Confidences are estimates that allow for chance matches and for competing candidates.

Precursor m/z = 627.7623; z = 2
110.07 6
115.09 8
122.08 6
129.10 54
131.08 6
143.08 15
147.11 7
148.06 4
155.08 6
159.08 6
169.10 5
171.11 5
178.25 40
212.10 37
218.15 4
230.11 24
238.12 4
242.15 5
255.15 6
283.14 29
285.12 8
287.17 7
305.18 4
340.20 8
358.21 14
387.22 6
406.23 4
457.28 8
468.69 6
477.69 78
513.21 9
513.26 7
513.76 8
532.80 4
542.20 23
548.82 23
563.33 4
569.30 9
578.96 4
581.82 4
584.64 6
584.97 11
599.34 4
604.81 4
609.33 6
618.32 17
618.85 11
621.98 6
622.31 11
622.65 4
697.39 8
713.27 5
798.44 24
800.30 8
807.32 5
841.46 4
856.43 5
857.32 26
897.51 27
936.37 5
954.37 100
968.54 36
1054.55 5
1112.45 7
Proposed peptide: AASAPGSGNPC(cam)HE
Confidence: almost certain, 99%
Modifications: carbamidomethylation on C11
Calculated monoisotopic mass: 1253.5095 Da
Precursor mass error: +0.4 ppm
Intensity explained: 49%
Backbone bonds with an ion: 9 of 12
Residues whose order the peaks leave open: G8-N9, P10-C11
Interpreted peaks:
110.07	immonium H
115.09	a2
131.08	int. AS-CO
143.08	b2
148.06	y1
155.08	int. PG
159.08	int. AS
169.10	int. AP
212.10	b3-H2O
230.11	b3
283.14	b4-H2O
285.12	y2
468.69	y9-H2O 2+
477.69	y9 2+
513.21	y10 2+
542.20	y4
713.27	y6
800.30	y7
857.32	y8
936.37	y9-H2O
954.37	y9
1112.45	y11

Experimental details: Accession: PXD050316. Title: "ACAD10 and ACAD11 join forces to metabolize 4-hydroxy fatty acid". Origin (species): Homo sapiens. The study examines how ACAD10 and ACAD11 metabolize 4-hydroxy fatty acids and how ACAD10 is internally cleaved during maturation. This dataset contains proteomic analysis of HA-tagged ACAD10 pulled down from HepG2 cells, used to map the internal cleavage site of ACAD10 by searching with trypsin or GluC (semi-specific) digestion settings. Recorded for this sample: material: cell lysate affinity pull-down; extract: anti-HA pull-down. The protease used was Glu-C. Mass spectrometer: Orbitrap Fusion Lumos. Fragmentation method: HCD.